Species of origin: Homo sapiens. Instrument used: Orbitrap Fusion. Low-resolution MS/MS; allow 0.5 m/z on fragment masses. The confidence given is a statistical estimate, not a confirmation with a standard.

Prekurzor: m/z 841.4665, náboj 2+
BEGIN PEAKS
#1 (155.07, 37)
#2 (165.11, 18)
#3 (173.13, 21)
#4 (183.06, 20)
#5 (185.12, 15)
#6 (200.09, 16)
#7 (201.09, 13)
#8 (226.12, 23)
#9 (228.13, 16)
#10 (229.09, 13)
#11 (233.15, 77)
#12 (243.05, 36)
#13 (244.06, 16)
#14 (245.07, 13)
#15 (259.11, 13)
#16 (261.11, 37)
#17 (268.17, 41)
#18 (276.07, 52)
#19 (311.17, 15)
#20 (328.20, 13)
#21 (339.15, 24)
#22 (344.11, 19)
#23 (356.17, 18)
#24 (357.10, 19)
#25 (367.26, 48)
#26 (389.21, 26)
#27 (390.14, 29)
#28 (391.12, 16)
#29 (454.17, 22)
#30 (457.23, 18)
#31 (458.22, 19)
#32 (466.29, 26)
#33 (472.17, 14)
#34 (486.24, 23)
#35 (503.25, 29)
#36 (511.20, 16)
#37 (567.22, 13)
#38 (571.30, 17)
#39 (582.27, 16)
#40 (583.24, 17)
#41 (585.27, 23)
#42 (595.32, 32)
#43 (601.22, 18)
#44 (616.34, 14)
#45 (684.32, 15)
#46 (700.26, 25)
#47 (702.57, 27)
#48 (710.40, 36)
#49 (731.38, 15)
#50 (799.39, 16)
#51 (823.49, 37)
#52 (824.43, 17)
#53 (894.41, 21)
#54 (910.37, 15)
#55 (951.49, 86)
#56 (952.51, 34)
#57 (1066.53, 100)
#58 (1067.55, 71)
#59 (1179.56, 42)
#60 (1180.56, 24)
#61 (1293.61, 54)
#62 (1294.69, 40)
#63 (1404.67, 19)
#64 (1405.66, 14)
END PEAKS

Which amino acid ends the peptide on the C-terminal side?
Lysine, i.e. K.

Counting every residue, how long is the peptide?
15 amino acid residues.

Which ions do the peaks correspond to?
y1 +K[Label:13C(6)15N(2)] 155.07 | y2 +L 268.17 | y3 +V 367.26 | y4 +V 466.29 | y5 +E 595.32 | y6 +D 710.40 | y7 +L 823.49 | y8 +A 894.41 | y9 +G 951.49 | y10 +D 1066.53 | y11 +L 1179.56 | y12 +N 1293.61 | b2 +IF 261.11 | b3 +Q 389.21 | b4 +N 503.25 | b5 +L 616.34 | b6 +D 731.38 | y13-17 1404.67 | b2-18 243.05 | b4-17 486.24 | a2 233.15 | y7 iso1 824.43 | y9 iso1 952.51 | y10 iso1 1067.55 | y11 iso1 1180.56 | y12 iso1 1294.69 | y13-17 iso1 1405.66

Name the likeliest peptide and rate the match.
  IFQNLDGALDEVVLK[Label:13C(6)15N(2)] (99%)

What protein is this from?
Procollagen-lysine,2-oxoglutarate 5-dioxygenase 1 (PLOD1, Q02809), residues 206 to 220.

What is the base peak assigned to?
m/z: 1066.53 | Ion: y10 | Description: the last 10 residues (DGALDEVVLK), charge 1+

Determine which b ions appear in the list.
b2, b3, b4, b5 and b6.